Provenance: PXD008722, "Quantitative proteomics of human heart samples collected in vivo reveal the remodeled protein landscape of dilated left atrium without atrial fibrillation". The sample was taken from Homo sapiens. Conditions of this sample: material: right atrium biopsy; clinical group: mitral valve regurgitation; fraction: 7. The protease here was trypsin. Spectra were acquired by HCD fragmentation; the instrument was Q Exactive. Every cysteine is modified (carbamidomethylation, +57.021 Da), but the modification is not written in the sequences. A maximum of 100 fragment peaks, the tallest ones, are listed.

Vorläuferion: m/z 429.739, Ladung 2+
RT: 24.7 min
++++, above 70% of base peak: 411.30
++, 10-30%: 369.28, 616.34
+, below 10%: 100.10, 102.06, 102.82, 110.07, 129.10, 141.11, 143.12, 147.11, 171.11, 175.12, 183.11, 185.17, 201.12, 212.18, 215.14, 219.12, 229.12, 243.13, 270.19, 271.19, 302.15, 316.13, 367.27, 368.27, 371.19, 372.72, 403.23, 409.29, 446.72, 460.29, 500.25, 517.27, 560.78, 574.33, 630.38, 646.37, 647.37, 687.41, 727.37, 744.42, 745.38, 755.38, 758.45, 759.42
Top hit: LEVNIDR
ID confidence: very high, 99%
Mods: none; Formula: C36H63N11O13; Theoretical neutral mass: 857.4607 Da; Matched intensity: 21%; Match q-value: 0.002; Source protein: Guanine nucleotide-binding protein G(I)/G(S)/G(O) subunit gamma-8 (GNG8, Q9UK08); Protein's organism: Homo sapiens; Observed mass: 857.463 Da; Order not shown by the fragments: I5-D6
What each peak is:
102.06  imm. E
175.12  y1+
215.14  a2+
243.13  b2+
403.23  y3+
500.25  y4-NH3+
517.27  y4+
616.34  y5+
727.37  y6-H2O+
745.38  y6+